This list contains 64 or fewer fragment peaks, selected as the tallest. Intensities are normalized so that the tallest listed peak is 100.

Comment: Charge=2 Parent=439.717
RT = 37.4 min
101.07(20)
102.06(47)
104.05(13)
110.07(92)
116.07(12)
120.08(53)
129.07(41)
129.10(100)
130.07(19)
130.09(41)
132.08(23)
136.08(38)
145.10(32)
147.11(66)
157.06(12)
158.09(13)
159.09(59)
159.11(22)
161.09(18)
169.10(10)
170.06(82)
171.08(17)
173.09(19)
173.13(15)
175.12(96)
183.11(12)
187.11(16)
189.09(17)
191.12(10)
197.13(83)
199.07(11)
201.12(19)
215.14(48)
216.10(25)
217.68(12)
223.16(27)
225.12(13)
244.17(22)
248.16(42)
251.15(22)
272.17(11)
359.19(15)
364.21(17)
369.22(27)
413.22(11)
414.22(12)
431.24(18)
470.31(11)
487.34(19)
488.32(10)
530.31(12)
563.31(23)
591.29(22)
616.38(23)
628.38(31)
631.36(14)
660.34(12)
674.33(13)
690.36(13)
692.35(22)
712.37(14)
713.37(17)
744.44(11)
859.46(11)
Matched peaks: 129.10 = y1-H2O; 147.11 = y1; 159.09 = imm W; 102.06 = imm E; 248.16 = y2; 130.09 = y1-NH3; 563.31 = y5; 692.35 = y6; 359.19 = y3-H2O; 674.33 = y6-H2O
Best candidate: WESVETK, probability 95%
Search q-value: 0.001 | Protein's organism: Homo sapiens | Measured neutral mass: 877.419 Da

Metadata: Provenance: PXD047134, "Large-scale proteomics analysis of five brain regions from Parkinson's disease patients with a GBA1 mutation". Source organism: Homo sapiens. Tissue lysed in 5% SDS, S-Trap digestion with trypsin, nanoUPLC C18 (T3 HSS) 150 min gradient, Q Exactive HFX, data-dependent acquisition Top20. The sample: material: brain tissue; clinical group: idiopathic Parkinson's disease. Digestion: trypsin. For these spectra the fragmentation method was HCD.